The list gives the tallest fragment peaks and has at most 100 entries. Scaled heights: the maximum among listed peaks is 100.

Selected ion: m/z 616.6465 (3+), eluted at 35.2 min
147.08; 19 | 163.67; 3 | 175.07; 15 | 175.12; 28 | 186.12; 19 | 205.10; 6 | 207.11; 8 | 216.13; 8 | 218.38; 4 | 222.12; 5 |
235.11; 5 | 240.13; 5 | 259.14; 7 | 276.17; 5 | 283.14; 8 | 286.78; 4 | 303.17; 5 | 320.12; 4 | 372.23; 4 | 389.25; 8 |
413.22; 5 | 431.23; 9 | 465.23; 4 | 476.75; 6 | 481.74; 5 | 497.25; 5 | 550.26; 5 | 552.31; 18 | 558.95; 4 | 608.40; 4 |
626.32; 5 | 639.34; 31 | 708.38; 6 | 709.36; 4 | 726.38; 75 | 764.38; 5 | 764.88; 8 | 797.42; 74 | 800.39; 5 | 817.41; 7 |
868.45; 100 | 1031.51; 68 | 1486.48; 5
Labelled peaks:
175.12  y1+ +R
276.17  y2+ +T
389.25  y3+ +L
552.31  y4+ +Y
639.34  y5+ +S
726.38  y6+ +S
797.42  y7+ +A
868.45  y8+ +A
1031.51  y9+ +Y
709.36  y13++
175.07  b2+ +SS
431.23  b4+ +KQ
817.41  b8+
259.14  y2-NH3+
372.23  y3-NH3+
186.12  y3-H2O++
708.38  y6-H2O+
764.38  y14-H2O++
764.88  y14-NH3++
413.22  b4-H2O+
207.11  b4-H2O++
800.39  b8-NH3+
481.74  b9-H2O++
147.08  a2+
216.13  SK internal
235.11  YA internal
Peptide: SSKQSNGKYAASSYLTR (99%)
Modifications: none
Calculated monoisotopic mass: 1846.9173 Da
Precursor mass error: +0.2 ppm
Intensity explained: 87%
Cleavages seen: 11 of 16
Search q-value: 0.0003
Order taken from the database: K3-Q4, S5-K8

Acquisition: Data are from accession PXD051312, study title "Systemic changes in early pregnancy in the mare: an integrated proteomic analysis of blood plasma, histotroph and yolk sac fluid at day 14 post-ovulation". Sample: Equus caballus. The study examines systemic proteome changes in early equine pregnancy by comparing blood plasma from pregnant and non-pregnant Thoroughbred mares at day 14 after ovulation. Plasma results were aligned with proteomes of uterine fluid (histotroph) and conceptus yolk sac fluid from 14-day pregnant mares. Proteins were digested with trypsin. Frag. method: HCD.